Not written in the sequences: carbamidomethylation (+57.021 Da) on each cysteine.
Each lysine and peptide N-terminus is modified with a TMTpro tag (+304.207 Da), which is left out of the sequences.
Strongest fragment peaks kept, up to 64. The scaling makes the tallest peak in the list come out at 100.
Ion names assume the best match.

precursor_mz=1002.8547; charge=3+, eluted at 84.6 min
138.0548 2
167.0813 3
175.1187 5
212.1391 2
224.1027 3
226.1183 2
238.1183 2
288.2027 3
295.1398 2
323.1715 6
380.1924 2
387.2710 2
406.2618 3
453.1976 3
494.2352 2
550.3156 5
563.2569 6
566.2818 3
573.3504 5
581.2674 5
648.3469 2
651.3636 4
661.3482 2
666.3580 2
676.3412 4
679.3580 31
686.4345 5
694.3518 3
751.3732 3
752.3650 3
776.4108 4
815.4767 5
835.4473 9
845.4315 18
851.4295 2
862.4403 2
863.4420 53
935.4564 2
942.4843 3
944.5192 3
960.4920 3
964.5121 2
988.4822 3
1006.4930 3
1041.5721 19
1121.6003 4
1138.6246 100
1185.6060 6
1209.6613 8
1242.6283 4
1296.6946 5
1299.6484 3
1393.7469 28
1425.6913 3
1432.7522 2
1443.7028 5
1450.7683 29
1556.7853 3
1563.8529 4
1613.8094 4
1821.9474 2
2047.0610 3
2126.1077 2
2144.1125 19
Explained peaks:
| m/z | ion |
|---|---|
| 175.12 | y1 |
| 226.12 | int. PQ |
| 288.20 | y2 |
| 323.17 | int. PPQ |
| 380.19 | int. PPQG |
| 387.27 | y3 |
| 406.26 | b1 |
| 453.20 | int. PPEE |
| 494.24 | int. PPQGGG |
| 550.32 | b3 |
| 566.28 | int. PPEEI |
| 573.35 | y4 |
| 651.36 | a4 |
| 661.35 | b4-H2O |
| 679.36 | b4 |
| 686.43 | y5 |
| 752.37 | int. PPEEIW |
| 776.41 | b5 |
| 815.48 | y6 |
| 835.45 | a6 |
| 845.43 | b6-H2O |
| 863.44 | b6 |
| 942.48 | b7-H2O |
| 944.52 | y7 |
| 960.49 | b7 |
| 1041.57 | y8 |
| 1121.60 | y9-NH3 |
| 1138.62 | y9 |
| 1185.61 | b9 |
| 1209.66 | y10 |
| 1242.63 | b10 |
| 1296.69 | y11 |
| 1299.65 | b11 |
| 1393.75 | y12 |
| 1425.69 | b13-H2O |
| 1432.75 | y13-H2O |
| 1443.70 | b13 |
| 1450.77 | y13 |
| 1556.79 | b14 |
| 1563.85 | y14 |
| 1613.81 | b15 |
| 1821.95 | y18 |
| 2047.06 | y20 |
| 2126.11 | y21-H2O |
| 2144.11 | y21 |
Candidate peptides:
* TGSEPSPPQGGGSLGPSAPPEEIWVLR	firm
Mass error: +0.1 ppm; Explained intensity: 89%; Backbone bonds with an ion: 23 of 26; Neutral mass: 3005.542 Da; Stretches of unproven order: G2-S3, P8-Q9, G12-S13

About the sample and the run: The analysed material came from Rattus norvegicus. Sample conditions: material: hippocampus; time: young adult (8 weeks old at start); tmt mix: ethanol gavage and water gavage rats; fraction: 19. Peptides were generated by digestion with trypsin. The instrument used was Q Exactive HF.